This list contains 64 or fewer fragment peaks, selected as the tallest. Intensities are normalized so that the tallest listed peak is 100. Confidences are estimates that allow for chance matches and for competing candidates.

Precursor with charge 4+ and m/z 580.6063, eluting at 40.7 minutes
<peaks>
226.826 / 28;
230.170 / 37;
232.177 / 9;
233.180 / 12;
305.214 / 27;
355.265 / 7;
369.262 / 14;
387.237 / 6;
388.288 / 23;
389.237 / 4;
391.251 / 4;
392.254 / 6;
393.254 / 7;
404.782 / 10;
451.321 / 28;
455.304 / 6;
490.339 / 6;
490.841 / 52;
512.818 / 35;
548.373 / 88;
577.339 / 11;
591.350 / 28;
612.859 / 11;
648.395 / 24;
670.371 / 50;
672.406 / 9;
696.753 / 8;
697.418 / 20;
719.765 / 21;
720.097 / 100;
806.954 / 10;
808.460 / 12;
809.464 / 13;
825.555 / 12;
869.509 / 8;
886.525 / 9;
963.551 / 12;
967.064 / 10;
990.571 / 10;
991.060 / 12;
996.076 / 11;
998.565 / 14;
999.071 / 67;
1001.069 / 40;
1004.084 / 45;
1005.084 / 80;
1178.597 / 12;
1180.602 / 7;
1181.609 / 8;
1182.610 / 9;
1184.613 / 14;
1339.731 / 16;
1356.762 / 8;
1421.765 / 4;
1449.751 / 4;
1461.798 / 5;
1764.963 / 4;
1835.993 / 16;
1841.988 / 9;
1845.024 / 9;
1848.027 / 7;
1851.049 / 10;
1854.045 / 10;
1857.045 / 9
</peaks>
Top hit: [TMTpro]-K[TMTpro]ATDEADK[TMTpro]PK[TMTpro]
Chance of being right: 99%
Alternative assignments: none close
Molecular formula: C78[13C]28H179N17[15N]8O30
Precursor mass error: +0.4 ppm
Share of listed intensity explained: 34%
Bond coverage: 9 of 9
Protein match: ABC transporter permease (sufB, Q6MRA6)
Protein's organism: Bdellovibrio bacteriovorus
Precursor neutral mass: 2318.396 Da
Fragment matches: {"y1+": 451.321, "y2+": 548.373, "y3++": 490.841, "y6++": 648.395, "b1++": 369.262, "b2++": 404.782, "b3++": 455.304, "b4++": 512.818, "b5++": 577.339, "b6++": 612.859, "b7+": 1339.731, "b7++": 670.371, "b8++": 886.525, "b8+++": 591.350, "tag ion": 305.214}

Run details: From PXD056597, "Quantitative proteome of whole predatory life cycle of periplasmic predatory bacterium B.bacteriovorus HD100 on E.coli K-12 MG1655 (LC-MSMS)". Taxon: Bdellovibrio bacteriovorus HD100. Sample details: strain: HD100 and K-12 MG1655; material: cell pellet; genotype: wild type; medium: Ca/HEPES buffer. The sample was digested using trypsin. Acquisition instrument: Orbitrap Fusion Lumos.